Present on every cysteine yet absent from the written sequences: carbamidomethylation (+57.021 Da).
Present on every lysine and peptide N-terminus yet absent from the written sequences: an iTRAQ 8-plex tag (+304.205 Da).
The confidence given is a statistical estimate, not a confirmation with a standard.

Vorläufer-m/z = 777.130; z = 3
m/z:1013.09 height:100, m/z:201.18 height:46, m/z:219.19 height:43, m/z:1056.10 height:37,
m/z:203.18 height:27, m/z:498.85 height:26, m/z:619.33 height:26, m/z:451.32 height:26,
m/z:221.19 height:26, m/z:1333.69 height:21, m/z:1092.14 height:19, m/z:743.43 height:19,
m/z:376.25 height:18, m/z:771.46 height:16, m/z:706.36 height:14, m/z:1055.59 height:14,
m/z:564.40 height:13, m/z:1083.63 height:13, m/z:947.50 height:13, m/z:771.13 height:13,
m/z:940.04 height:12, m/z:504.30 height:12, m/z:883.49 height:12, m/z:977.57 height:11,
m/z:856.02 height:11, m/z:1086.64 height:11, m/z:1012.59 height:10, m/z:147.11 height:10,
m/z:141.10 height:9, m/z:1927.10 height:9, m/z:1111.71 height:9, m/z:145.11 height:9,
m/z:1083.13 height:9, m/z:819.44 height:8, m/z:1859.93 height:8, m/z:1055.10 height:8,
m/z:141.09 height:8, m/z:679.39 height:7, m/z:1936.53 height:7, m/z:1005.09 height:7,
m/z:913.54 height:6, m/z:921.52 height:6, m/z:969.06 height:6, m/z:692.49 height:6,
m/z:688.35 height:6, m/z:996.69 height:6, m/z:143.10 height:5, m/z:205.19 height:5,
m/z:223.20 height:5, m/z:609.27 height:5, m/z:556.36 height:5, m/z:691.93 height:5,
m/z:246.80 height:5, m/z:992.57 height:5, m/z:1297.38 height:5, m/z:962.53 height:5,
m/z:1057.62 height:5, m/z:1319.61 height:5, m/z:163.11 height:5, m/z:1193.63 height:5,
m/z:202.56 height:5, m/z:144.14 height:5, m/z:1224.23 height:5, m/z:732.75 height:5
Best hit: AQDSLQGTLDKLK, high
PTMs: only the fixed ones
Elemental formula: C81[13C]21H177N26[15N]3O31
Share of listed intensity explained: 35%
Neutral mass: 2328.368 Da
Order not fixed by the main ion series: G7-L9
Interpreted peaks: 376.25 b1, 451.32 y1, 498.85 y3++, 504.30 b2, 556.36 y4++, 564.40 y2, 619.33 b3, 688.35 b4-H2O, 691.93 y7++, 706.36 b4, 771.13 precursor-H2O+++, 771.46 precursor-NH3+++, 819.44 b5, 856.02 y10++, 883.49 b11++, 913.54 y11++, 940.04 b12++, 947.50 b6, 969.06 y12-NH3++, 977.57 y12++, 996.69 y3, 1111.71 y4, 1333.69 b10

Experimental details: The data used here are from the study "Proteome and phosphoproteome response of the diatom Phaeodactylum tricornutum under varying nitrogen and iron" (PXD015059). Source organism: Phaeodactylum tricornutum. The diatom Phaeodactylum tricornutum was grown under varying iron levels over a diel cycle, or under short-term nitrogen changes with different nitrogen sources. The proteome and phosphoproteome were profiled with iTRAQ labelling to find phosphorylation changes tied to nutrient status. Sample details: material: cells; fraction: fraction 2. The peptides were measured on LTQ Orbitrap Velos.